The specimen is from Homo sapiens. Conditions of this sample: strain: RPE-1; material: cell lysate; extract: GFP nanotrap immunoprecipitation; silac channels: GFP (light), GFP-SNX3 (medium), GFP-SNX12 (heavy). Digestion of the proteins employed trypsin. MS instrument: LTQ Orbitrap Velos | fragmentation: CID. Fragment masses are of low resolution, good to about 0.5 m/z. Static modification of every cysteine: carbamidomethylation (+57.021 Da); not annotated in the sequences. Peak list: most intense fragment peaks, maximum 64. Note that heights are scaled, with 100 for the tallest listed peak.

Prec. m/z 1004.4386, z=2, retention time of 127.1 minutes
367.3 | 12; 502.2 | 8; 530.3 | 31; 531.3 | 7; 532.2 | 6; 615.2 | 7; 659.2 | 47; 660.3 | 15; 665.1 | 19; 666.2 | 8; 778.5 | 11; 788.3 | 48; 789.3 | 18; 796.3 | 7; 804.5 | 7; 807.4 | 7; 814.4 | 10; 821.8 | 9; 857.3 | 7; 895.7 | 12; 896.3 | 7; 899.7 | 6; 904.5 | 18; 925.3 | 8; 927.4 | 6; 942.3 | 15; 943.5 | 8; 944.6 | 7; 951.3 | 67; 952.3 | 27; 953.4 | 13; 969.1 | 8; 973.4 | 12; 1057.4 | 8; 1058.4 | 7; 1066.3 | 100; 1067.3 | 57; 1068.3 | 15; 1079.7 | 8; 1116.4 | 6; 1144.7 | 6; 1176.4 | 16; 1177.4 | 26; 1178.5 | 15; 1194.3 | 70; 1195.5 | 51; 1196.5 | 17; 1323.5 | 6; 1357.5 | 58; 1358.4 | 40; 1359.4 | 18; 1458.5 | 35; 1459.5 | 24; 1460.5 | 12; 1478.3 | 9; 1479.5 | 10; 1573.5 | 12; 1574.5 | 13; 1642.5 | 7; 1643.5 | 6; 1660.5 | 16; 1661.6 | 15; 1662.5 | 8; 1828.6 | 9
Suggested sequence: LSFSDTYQDYEEYWR[+6.0201]
Confidence in the match: confident, 99%
Explained intensity: 74%
Protein: Probable ATP-dependent RNA helicase DDX20 (DDX20, Q9UHI6)
Protein positions: 764-778
Measured neutral mass: 2006.863 Da
Residues the ladder does not order: L1-S2, Y13-R15
Ions assigned: y3 = 530.3, y3 13C = 531.3, y4 = 659.2, y4 13C = 660.3, y5 = 788.3, y5 13C = 789.3, b7-H2O = 796.3, y12-H2O++ = 821.8, y13++ = 904.5, b8-NH3 = 925.3, b8 = 942.3, y6 = 951.3, y6 13C = 952.3, b9 = 1057.4, b9 13C = 1058.4, y7 = 1066.3, y7 13C = 1067.3, y8-H2O = 1176.4, y8-NH3 = 1177.4, y8-NH3 13C = 1178.5, y8 = 1194.3, y8 13C = 1195.5, y9 = 1357.5, y9 13C = 1358.4, y10 = 1458.5, y10 13C = 1459.5, y11 = 1573.5, y11 13C = 1574.5, y12-H2O = 1642.5, y12 = 1660.5, y12 13C = 1661.6